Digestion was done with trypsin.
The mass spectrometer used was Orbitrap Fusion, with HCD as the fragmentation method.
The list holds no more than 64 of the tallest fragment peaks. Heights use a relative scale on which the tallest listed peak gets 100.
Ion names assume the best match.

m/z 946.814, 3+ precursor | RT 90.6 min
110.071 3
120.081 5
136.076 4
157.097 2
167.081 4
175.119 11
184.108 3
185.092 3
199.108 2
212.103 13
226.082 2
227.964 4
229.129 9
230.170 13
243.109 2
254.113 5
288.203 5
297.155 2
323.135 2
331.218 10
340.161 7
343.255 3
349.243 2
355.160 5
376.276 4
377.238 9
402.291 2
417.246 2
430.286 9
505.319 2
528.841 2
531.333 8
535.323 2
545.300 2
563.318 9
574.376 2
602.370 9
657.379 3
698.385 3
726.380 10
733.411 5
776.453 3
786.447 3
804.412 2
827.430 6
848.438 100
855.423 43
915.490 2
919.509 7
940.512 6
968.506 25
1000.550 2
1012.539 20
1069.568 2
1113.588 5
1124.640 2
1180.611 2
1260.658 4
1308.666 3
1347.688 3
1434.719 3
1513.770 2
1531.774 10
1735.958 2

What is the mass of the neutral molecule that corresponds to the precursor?
Taking the proton mass 1.00728 off the m/z and then multiplying by 3 gives 2837.420 Da.

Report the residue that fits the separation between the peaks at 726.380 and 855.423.
The interval measures 129.043 and matches glutamate (E), residue mass 129.043.

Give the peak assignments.
120.081: imm. F, 136.076: imm. Y, 175.119: y1, 230.170: cleaved tag, 288.203: y2, 340.161: internal PNQ, 349.243: a1, 355.160: internal PEQ, 377.238: b1, 417.246: y3, 535.323: a2, 545.300: y4, 563.318: b2, 698.385: a3, 726.380: b3, 786.447: y6, 827.430: a4, 855.423: b4, 915.490: y7, 940.512: a5, 968.506: b5, 1012.539: y8, 1113.588: y9, 1260.658: y10, 1347.688: y11, 1434.719: y12, 1513.770: y13-H2O, 1531.774: y13

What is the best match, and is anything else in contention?
(+229.16)-FWYELPNQPSSFTPEQLQEIR
Match confidence: confident, 99%